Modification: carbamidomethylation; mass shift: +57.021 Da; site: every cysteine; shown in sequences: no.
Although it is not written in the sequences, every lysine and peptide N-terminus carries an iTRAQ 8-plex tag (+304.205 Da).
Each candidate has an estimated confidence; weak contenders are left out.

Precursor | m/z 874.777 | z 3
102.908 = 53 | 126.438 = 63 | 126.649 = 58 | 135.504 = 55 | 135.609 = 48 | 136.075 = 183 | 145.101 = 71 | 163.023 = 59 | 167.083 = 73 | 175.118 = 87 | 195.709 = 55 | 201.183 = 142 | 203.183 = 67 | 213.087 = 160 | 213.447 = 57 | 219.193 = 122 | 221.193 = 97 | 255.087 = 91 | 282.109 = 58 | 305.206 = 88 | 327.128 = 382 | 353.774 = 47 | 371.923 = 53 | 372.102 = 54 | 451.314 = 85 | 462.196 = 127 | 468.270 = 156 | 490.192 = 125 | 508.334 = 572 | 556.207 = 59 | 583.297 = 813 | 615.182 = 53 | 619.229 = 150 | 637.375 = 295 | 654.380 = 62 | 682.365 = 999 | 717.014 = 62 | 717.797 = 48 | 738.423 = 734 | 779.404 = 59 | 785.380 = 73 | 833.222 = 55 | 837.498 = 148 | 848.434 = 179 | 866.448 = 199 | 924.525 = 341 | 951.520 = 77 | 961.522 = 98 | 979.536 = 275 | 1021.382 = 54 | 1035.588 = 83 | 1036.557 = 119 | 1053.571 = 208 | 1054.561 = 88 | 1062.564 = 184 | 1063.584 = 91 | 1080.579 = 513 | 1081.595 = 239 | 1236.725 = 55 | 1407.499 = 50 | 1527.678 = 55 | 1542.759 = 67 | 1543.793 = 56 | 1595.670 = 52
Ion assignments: {"Imm-Y": 136.075, "internal-PD": 213.087, "whole tag": 305.206, "internal-PDN": 327.128, "y1": 451.314, "b1": 468.270, "internal-PDNY": 490.192, "y2": 508.334, "b2": 583.297, "internal-PDNYE": 619.229, "y3": 637.375, "a3": 654.380, "b3": 682.365, "y4": 738.423, "y5": 837.498, "b5-H2O": 848.434, "b5": 866.448, "y6": 924.525, "b6-H2O": 961.522, "b6": 979.536, "y7": 1053.571, "y7 M+1": 1054.561, "b7-H2O": 1062.564, "b7-H2O M+1": 1063.584, "b7": 1080.579, "b7 M+1": 1081.595, "y11": 1542.759}
Putative IDs:
#1 YDVPSLTPDNYESVTEGK - 0.99
Explained intensity: 74%
Bonds covered: 13 of 17
Residues the ladder does not order: P4-S5, P8-Y11

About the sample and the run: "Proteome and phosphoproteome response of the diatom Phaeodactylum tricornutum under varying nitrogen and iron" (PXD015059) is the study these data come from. Species: Phaeodactylum tricornutum. Sample conditions: material: cells; fraction: fraction 2. The mass spectrometer used for acquisition was LTQ Orbitrap Velos.